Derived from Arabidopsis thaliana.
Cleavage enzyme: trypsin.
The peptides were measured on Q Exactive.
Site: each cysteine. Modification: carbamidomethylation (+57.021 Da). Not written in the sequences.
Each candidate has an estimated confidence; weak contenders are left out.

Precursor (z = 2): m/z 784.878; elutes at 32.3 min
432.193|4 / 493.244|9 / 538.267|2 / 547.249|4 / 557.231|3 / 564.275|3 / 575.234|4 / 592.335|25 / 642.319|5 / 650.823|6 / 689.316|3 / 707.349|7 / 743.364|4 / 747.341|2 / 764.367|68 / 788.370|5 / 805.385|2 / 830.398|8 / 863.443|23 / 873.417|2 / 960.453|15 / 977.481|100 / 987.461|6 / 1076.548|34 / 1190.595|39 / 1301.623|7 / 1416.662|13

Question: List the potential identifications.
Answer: YSQNVNVGDVFNGR, very high, 99%

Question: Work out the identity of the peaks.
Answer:
y12-H2O++ 650.823
y6+ 707.349
y7-NH3+ 747.341
y7+ 764.367
b7+ 805.385
y8+ 863.443
y9-NH3+ 960.453
y9+ 977.481
y10+ 1076.548
y11+ 1190.595
y12-NH3+ 1301.623

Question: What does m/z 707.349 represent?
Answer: The ion y6+ gives the peak at m/z 707.349; it corresponds to the last 6 residues (DVFNGR), charge 1+.